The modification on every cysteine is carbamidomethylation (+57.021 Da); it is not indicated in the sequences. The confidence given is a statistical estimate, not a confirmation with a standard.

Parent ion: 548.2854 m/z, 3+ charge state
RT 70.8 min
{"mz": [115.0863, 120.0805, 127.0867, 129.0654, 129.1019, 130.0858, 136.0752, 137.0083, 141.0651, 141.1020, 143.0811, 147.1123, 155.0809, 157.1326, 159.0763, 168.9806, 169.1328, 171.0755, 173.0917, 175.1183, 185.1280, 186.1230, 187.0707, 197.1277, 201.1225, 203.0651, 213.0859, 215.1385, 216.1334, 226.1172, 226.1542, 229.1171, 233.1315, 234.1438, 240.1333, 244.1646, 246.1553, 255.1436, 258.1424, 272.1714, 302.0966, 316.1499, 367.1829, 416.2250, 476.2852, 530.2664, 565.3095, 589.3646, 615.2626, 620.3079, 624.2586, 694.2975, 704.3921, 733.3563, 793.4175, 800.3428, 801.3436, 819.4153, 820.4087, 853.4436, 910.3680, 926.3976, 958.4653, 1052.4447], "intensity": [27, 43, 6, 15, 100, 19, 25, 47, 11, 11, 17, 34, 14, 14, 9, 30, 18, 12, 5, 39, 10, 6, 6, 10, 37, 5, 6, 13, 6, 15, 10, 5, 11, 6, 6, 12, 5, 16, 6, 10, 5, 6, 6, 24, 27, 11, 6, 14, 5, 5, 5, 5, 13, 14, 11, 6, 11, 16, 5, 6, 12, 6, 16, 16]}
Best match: DLHSKN(+0.98)KDDLTLSR, probability 80%; else another sequence or form, probability 20%
Measured neutral mass: 1641.834 Da
Peak labels: y1 = 175.1183 | a2 = 201.1225 | b2 = 229.1171 | y4 = 476.2852 | y5 = 589.3646 | y6 = 704.3921 | y7 = 819.4153

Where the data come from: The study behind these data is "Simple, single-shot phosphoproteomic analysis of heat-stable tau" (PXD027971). Species in the dataset: Macaca mulatta and Rattus norvegicus. Experimental condition: material: dorsolateral prefrontal cortex; time: 15.5 years of age; age group: young; extract: heat-stable fraction, total lysate (unenriched). The protease here was trypsin. Analysis was carried out on Q Exactive.